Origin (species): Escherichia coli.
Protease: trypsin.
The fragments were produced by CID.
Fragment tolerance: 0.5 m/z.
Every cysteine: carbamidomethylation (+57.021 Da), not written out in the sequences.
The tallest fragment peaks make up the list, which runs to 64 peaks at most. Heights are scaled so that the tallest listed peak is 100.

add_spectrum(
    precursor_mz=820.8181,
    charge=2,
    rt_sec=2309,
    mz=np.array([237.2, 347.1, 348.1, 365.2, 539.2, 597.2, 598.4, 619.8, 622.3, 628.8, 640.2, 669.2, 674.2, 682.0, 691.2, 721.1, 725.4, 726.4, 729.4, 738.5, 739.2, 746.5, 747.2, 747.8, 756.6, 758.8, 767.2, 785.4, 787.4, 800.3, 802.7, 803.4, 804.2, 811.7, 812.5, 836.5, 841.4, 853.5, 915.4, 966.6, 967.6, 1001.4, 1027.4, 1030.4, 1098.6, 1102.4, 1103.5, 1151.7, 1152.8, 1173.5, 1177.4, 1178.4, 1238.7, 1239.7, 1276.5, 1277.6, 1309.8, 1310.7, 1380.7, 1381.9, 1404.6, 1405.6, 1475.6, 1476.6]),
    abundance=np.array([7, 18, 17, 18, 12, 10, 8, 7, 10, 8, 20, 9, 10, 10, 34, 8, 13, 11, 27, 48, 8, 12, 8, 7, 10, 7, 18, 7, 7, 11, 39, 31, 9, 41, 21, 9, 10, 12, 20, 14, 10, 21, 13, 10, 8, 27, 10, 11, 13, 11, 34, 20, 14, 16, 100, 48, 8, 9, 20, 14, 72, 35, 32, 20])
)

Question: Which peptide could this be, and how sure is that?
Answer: HDGSAATCDDFVQAM(ox)
Conf.: 99%

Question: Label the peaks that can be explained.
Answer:
1276.5 b12
1404.6 b13
738.5 b14++
1277.6 b12 iso1
811.7 parent-H2O++
1405.6 b13 iso1
1177.4 b11
1475.6 b14
1102.4 y9
1001.4 y8
1178.4 b11 iso1
640.2 b7
1476.6 b14 iso1
915.4 b9
365.2 y3
347.1 y3-H2O
539.2 b6
1173.5 y10
800.3 b8
1030.4 b10
841.4 y7
622.3 b7-H2O
1103.5 y9 iso1
237.2 y2

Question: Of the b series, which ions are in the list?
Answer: b6, b7, b8, b9, b10, b11, b12, b13 and b14.

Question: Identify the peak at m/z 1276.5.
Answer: Assignment for m/z 1276.5: b12, i.e. the first 12 residues (HDGSAATCDDFV), charge 1+.

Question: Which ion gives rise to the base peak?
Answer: The peak at m/z 1276.5 is b12: the first 12 residues (HDGSAATCDDFV), charge 1+.

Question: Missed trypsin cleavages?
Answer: No missed sites.